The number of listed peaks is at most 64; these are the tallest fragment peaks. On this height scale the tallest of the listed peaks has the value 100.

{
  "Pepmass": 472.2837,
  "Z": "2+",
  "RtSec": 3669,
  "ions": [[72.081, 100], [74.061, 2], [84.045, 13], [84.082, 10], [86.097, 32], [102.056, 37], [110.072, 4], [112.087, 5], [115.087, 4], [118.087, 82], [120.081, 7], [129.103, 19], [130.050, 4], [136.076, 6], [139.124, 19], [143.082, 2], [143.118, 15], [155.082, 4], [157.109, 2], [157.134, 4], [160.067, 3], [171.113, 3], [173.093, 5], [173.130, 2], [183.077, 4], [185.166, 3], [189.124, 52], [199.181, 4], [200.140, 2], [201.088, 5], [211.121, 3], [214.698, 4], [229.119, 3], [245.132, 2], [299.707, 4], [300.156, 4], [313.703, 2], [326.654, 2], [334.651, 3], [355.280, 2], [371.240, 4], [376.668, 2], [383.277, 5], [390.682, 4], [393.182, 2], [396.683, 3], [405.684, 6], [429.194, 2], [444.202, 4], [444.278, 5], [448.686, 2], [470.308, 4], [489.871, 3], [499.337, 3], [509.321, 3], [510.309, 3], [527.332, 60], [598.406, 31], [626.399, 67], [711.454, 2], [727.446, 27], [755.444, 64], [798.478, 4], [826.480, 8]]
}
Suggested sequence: RLLSGVEAV [99%]
Mods: none | Chemical formula: C41H74N12O13 | Calculated mass: 942.5498 Da | Precursor mass error: +3.2 ppm | Bonds covered: 6 of 8 | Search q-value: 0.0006 | Source protein: Integrator complex subunit 2 (INTS2, Q9H0H0) | Measured neutral mass: 942.553 Da | Order taken from the database: R1-L3
Fragment assignments:
* 118.087 = y1
* 189.124 = y2
* 383.277 = b3
* 470.308 = b4
* 527.332 = b5
* 626.399 = b6
* 313.703 = b6 2+
* 755.444 = b7
* 826.480 = b8
* 171.113 = y2-H2O
* 300.156 = y3-H2O
* 509.321 = b5-H2O
* 510.309 = b5-NH3
* 355.280 = a3
* 499.337 = a5
* 598.406 = a6
* 727.446 = a7
* 173.093 = EA-CO internal
* 183.077 = EA-H2O internal
* 201.088 = EA internal
* 229.119 = VE internal
* 72.081 = immonium V
* 84.045 = immonium E-H2O
* 86.097 = immonium L/I
* 102.056 = immonium E
* 112.087 = immonium R-NH3

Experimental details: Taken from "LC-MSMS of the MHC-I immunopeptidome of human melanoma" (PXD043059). Material from Homo sapiens was analysed. Conditions of this sample: extract: MHC class I immunoprecipitated peptides. Protease digestion: not performed. Tandem mass spectra were obtained on orbitrap.